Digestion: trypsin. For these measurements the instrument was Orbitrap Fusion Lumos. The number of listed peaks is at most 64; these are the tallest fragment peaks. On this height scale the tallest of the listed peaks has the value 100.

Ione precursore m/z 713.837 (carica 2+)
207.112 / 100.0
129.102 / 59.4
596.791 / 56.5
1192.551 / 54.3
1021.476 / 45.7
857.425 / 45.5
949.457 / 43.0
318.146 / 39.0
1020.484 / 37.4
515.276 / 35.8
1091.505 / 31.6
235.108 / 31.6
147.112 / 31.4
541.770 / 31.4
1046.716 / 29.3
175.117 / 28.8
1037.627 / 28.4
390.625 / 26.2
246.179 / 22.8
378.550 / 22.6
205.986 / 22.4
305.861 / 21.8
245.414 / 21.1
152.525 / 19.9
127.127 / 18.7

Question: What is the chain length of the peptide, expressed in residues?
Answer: 13 residues long.

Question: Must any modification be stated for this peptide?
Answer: None.

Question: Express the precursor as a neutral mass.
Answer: The neutral mass is 1425.659 Da, from (m/z − 1.00728) × 2.

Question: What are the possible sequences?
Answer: {"SFTAADSKDEEVK": "very strong, 99%"}

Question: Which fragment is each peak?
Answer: {"129.102": "y1-H2O+", "147.112": "y1+", "207.112": "a2+", "235.108": "b2+", "246.179": "y2+", "318.146": "b3-H2O+", "596.791": "y11++", "949.457": "y8+", "1020.484": "y9+", "1091.505": "y10+", "1192.551": "y11+"}

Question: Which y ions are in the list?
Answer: y1, y2, y8, y9, y10 and y11.